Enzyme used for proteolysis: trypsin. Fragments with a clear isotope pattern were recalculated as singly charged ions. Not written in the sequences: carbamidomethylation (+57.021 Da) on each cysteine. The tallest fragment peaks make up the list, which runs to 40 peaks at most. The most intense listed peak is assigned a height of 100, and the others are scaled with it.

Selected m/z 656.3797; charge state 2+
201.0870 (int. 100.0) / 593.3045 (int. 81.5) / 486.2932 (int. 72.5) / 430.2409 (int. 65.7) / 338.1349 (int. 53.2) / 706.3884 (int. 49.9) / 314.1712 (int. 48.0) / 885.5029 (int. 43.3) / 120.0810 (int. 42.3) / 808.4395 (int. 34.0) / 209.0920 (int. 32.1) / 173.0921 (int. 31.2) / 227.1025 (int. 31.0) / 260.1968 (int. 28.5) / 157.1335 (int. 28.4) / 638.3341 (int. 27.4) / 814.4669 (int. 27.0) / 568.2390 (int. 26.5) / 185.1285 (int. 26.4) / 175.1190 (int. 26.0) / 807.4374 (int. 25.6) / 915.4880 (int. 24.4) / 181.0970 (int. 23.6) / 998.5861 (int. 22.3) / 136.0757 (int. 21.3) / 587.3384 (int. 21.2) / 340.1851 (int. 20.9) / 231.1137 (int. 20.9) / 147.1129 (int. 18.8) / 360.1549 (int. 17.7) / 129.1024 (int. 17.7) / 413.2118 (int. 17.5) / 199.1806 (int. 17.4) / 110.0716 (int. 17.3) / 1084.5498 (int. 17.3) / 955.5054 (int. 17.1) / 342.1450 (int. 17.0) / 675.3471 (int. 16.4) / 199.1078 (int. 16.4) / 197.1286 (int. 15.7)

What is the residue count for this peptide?
It contains 12 residues.

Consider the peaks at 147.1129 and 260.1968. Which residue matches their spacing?
The distance between the peaks is 113.0839, which fits the residue mass of leucine or isoleucine (L/I), 113.0841.

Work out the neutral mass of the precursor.
By the relation M = (m/z − 1.00728) × 2, M is 1310.745 Da.

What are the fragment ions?
147.1129  y1 +K
260.1968  y2 +I
486.2932  y4 +PE
587.3384  y5 +T
814.4669  y7 +VQ
885.5029  y8 +A
998.5861  y9 +L
201.0870  b2 +AE
314.1712  b3 +I
129.1024  y1-H2O
173.0921  a2
340.1851  internal PEI

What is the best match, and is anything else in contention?
AEILAVQTPEIK [secure]

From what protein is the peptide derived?
Huntingtin-interacting protein 1 isoform X1 (LOC118281794, A0A9R0E208, Spodoptera frugiperda), residues 406 to 417; the same sequence is also encoded elsewhere (other genes: 1).